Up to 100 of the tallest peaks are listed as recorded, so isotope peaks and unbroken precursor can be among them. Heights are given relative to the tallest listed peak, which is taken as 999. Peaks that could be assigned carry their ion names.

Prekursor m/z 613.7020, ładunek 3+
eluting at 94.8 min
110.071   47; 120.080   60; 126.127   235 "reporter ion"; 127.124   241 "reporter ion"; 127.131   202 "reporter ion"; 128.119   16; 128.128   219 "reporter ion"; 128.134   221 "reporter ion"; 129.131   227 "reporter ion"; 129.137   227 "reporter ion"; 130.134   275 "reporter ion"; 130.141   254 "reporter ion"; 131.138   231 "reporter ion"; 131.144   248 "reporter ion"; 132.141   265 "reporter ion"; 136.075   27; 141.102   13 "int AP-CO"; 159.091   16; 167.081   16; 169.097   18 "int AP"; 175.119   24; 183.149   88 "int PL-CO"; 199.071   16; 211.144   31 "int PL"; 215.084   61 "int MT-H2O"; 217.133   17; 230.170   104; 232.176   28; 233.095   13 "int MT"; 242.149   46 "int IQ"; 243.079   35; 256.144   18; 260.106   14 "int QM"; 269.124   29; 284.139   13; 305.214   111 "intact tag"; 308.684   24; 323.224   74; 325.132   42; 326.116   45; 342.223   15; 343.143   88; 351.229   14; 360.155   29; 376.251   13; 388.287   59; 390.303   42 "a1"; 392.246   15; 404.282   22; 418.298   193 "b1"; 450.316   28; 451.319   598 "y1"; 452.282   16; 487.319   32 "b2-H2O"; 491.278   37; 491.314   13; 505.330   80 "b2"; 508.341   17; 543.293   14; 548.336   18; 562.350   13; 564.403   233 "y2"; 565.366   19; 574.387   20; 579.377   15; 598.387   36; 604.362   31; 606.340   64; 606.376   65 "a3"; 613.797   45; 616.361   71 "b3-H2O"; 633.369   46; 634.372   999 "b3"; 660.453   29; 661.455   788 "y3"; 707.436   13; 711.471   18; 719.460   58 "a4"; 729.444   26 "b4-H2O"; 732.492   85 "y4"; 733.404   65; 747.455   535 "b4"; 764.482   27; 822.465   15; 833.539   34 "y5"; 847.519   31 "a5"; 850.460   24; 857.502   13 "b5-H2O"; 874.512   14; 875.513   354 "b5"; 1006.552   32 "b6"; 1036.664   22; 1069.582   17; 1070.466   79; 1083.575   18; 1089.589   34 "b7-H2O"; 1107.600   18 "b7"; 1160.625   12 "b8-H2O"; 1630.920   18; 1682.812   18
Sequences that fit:
#1 [TMTpro]-ISEIQMTAPLK[TMTpro] (prob. 0.99)
PTMs: a TMTpro tag on the N-terminus and a TMTpro tag on K11 | Molecular formula: C70[13C]14H145N15[15N]4O23S | Calculated mass: 1838.0833 Da | Backbone bonds with an ion: 10 of 10 | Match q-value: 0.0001 | Organism: Mus musculus | Measured neutral mass: 1838.084 Da | Order taken from the database: none

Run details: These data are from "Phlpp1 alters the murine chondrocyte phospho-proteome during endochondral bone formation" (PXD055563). The biological material was derived from Mus musculus. Conditions of this sample: material: chondrocytes; extract: total protein (unenriched); fraction: 12. The protein sample was treated with trypsin for digestion. Acquisition instrument: Orbitrap Fusion Lumos.